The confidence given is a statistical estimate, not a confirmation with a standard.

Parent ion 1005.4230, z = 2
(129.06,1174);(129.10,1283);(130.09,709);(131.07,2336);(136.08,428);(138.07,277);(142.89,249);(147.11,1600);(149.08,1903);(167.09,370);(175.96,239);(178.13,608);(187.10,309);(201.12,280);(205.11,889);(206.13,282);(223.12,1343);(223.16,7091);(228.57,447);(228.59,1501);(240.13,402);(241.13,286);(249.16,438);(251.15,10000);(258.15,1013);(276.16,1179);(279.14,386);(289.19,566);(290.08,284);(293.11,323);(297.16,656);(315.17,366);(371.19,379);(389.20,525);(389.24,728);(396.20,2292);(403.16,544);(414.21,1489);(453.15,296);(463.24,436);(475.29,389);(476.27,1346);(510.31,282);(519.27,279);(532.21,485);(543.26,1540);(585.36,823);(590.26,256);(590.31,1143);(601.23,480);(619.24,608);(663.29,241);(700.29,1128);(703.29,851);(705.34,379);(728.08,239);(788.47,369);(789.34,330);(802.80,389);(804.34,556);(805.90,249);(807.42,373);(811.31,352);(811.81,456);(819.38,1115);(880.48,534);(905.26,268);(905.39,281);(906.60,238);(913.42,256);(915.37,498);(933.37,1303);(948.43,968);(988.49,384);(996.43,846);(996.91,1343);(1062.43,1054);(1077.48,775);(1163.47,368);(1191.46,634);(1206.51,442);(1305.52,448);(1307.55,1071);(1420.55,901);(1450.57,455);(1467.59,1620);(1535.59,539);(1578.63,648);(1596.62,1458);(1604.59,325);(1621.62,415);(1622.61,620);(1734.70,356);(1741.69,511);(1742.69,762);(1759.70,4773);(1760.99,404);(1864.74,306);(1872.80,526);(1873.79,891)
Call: HLYEC(cam)TEEENDNSLEK
Certainty: 0.99
Runners-up: none close
Modified residues: carbamidomethylation on C5
Formula: C82H124N22O35S
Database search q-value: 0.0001
Neutral mass: 2008.831 Da
Order not shown by the fragments: none
Assignments: 251.15 [b2]; 223.16 [a2]; 1759.70 [y14]; 396.20 [b3-H2O]; 1467.59 [y12]; 147.11 [y1]; 543.26 [b4]; 414.21 [b3]; 1596.62 [y13]; 476.27 [y4]; 996.91 [precursor-NH3^2]; 933.37 [b7]; 129.10 [y1-H2O]; 276.16 [y2]; 590.31 [y5]; 819.38 [y7]; 1307.55 [y11]; 1062.43 [b8]; 258.15 [y2-H2O]; 948.43 [y8]; 1420.55 [b11]; 1873.79 [y15 iso1]; 703.29 [b5]; 996.43 [precursor-H2O^2]; 1077.48 [y9]; 1742.69 [y14-NH3]; 389.24 [y3]; 130.09 [y1-NH3]; 297.16 [int(NSL-H2O)]; 1578.63 [y13-H2O]; 1191.46 [b9]; 1622.61 [b13 iso1]; 804.34 [b6]; 1872.80 [y15]; 1741.69 [y14-H2O]; 915.37 [b7-H2O]; 811.81 [b13^2 iso1]; 1450.57 [y12-NH3]; 1305.52 [b10]; 1206.51 [y10]; 136.08 [imm Y]; 1621.62 [b13]; 802.80 [b13-NH3^2]; 705.34 [y6]; 1163.47 [a9]; 315.17 [int(NSL)]; 1734.70 [b14]; 811.31 [b13^2]; 1604.59 [b13-NH3]; 293.11 [int(YE)]; 453.15 [int(YEC(cam))]; 290.08 [int(EC(cam))]; 905.39 [a7]; 201.12 [int(SL)]

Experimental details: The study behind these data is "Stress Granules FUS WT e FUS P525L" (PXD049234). The sample originates from Homo sapiens. The sample: material: stress granule immunoprecipitate; genotype: FUS wild type; treatment: anti-GFP pull-down (GFP-G3BP1); stress: sodium arsenite 0.5 mM. The proteins underwent trypsin digestion. The measurements used Orbitrap Exploris 480 as the mass spectrometer and HCD for fragmentation.